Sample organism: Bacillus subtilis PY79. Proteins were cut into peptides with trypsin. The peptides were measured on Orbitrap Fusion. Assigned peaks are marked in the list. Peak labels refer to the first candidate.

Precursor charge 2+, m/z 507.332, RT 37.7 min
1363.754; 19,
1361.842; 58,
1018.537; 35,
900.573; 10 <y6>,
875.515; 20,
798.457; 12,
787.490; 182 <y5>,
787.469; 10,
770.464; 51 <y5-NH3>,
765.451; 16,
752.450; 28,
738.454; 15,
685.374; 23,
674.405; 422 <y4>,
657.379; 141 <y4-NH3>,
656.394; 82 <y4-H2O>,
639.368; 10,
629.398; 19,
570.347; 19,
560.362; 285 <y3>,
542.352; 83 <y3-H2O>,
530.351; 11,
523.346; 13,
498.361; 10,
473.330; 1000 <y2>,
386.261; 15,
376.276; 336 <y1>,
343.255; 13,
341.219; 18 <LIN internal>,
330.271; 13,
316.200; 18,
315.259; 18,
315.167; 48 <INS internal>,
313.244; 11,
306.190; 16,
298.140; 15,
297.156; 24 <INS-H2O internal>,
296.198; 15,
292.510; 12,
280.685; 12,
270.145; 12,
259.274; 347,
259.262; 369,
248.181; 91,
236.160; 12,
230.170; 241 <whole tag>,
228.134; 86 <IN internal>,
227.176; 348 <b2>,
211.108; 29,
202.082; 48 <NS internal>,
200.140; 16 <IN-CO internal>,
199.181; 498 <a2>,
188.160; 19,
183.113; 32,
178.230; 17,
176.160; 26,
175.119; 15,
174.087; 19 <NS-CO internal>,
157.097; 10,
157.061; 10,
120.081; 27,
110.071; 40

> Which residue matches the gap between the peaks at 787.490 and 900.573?
gap=113.083; residue=leucine or isoleucine (L/I); residue mass=113.084

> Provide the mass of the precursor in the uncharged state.
Subtract 1.00728 from the m/z and multiply the result by 2: 1012.649 Da.

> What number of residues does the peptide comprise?
Residues: 7.

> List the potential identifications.
ILINSPK[+229.1629]
Confidence: 99%
Next best: none

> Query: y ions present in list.
y1, y2, y3, y4, y5 and y6.

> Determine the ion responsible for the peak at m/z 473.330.
m/z 473.330 is y2: the last 2 residues (PK), charge 1+.

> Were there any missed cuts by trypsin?
There are none.